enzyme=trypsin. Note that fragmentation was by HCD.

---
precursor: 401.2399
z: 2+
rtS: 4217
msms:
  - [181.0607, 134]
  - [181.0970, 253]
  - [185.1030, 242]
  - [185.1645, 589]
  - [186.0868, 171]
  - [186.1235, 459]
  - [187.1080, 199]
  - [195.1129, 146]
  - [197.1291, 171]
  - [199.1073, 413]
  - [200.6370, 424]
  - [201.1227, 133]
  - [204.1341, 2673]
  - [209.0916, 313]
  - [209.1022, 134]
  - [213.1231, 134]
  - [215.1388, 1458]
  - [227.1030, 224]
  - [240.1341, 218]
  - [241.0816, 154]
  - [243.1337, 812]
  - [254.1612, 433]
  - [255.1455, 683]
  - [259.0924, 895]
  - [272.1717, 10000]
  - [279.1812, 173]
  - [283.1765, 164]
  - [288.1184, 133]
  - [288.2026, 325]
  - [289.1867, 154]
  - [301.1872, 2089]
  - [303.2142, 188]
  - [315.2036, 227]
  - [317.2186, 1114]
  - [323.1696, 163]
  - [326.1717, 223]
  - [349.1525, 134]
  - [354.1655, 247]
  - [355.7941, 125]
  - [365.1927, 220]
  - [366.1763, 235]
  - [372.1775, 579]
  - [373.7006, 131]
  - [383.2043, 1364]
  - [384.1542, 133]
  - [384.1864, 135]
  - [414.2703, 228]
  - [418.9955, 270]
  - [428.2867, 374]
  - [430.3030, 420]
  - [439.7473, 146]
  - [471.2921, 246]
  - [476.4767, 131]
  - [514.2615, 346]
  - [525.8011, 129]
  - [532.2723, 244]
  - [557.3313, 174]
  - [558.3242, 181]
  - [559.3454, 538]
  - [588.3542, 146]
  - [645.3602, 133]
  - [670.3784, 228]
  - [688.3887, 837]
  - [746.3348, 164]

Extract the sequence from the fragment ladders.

Given a precursor m/z of 401.2399 and a charge of 2+, the neutral mass equals 800.465 Da.

y series | from C-terminus | start H2O + H+ (19.018):
y2 204.1341: +185.1163 = perhaps G + K (order unknown)
y3 317.2186: +113.0845 = L/I
y4 430.3030: +113.0844 = L/I
y5 559.3454: +129.0424 = E
y6 688.3887: +129.0433 = E
The last y ion falls 113.08 short of MH+, which corresponds to L/I

b series, read from the N-terminus, starting from a proton (1.007):
b2 243.1337: +242.1264 = perhaps E + L/I, or K + N (order unknown)
b3 372.1775: +129.0438 = E

Putting the steps together: LEELL{185.1163}. This is not a full sequence. Any L could be I.

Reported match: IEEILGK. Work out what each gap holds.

185.1163: GK, 185.116 by calculation
Calculated mass 800.464 Da; observed 800.465 Da.

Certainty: strong
Assignments:
204.1341  y2
317.2186  y3
430.3030  y4
559.3454  y5
688.3887  y6
243.1337  b2
372.1775  b3
186.1235  y2-H2O
187.1080  y2-NH3
670.3784  y6-H2O
354.1655  b3-H2O
215.1388  a2